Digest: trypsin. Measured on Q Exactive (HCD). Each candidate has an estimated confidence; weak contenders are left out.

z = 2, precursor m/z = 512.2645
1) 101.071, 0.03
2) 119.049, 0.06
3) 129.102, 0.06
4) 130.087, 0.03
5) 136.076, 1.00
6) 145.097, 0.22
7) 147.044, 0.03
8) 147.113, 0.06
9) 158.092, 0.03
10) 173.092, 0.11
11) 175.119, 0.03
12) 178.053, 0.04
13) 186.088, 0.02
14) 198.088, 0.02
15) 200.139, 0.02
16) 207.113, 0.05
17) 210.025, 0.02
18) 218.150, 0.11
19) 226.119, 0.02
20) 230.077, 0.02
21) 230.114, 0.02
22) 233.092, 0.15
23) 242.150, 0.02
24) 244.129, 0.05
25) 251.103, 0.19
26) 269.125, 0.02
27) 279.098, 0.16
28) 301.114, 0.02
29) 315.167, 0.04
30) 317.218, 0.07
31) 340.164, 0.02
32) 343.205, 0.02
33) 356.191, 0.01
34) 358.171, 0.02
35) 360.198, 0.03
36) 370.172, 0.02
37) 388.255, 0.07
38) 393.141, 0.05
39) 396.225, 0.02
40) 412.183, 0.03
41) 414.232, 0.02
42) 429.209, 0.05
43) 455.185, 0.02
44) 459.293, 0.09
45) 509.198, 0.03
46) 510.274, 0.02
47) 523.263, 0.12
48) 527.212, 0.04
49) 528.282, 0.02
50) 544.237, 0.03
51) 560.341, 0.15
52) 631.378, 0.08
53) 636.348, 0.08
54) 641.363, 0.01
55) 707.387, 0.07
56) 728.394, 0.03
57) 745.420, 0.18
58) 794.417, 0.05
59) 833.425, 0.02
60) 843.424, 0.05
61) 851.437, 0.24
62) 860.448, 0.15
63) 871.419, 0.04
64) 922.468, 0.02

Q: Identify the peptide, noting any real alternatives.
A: TAGSAIYANR
Probability: 0.99
Other possibilities: -

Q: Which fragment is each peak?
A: {"175.119": "y1", "360.198": "y3", "523.263": "y4", "636.348": "y5", "707.387": "y6", "794.417": "y7", "851.437": "y8", "922.468": "y9", "173.092": "b2", "230.114": "b3", "158.092": "y1-NH3", "833.425": "y8-H2O", "370.172": "b5-H2O", "145.097": "a2", "186.088": "int(AN)", "136.076": "Imm-Y"}

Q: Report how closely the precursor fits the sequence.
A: From the calculated m/z, 512.2645, an error of -0.1 ppm follows.

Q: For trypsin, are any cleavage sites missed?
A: Missed sites: 0.

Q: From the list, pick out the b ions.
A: b2 and b3.

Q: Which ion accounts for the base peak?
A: The ion Imm-Y accounts for m/z 136.076: the immonium ion of tyrosine.